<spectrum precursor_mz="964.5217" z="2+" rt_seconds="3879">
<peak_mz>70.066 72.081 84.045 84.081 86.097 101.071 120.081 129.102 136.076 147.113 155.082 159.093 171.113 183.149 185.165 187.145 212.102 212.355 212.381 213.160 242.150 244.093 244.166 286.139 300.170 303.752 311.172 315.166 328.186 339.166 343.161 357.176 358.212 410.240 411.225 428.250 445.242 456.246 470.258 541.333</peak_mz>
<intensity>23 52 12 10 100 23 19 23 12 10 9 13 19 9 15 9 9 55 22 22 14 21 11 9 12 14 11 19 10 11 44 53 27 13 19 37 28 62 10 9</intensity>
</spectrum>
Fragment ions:
70.066  immonium P
72.081  immonium V
84.045  immonium Q-17
84.081  immonium K-17
86.097  immonium L/I
101.071  immonium Q
129.102  y1-18
136.076  immonium Y
147.113  y1
159.093  immonium W
171.113  b2
185.165  VI-28 internal
212.102  NP internal
213.160  VI internal
242.150  b3
244.093  GAD internal
286.139  ADV internal
300.170  IW internal
328.186  DVI internal
339.166  b4-18
343.161  GADV internal
357.176  b4
358.212  y3
428.250  a5
445.242  y4
456.246  b5
Top hit: LGADVIWLNPIYQSPNK
P(correct): 0.90
Alternatives: nothing close
Modified residues: none
Elemental formula: C90H138N22O25
Monoisotopic mass: 1927.0203 Da
Precursor error: +4.4 ppm
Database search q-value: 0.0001
Protein: Glycosidase/amylase (Phosphorylase) (AmyA) (R53137_KAKDMLNK_00062, A0ABM9MM77)
Protein positions: 46-62
Species: Fructobacillus tropaeoli
Neutral mass: 1927.029 Da
Order not shown by the fragments: L1-G2, I6-Q13, P15-N16

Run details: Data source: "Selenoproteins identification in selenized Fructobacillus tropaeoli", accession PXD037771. Material from Fructobacillus tropaeoli was analysed. The sample: strain: CRL 2034; material: cell-free extract; medium: MRSf; time: 24 h growth; extract: size-exclusion chromatography selenium peak fraction, trypsin digest. Proteins were proteolysed with trypsin. The fragmentation method was HCD, and the measurements were made on Q Exactive HF.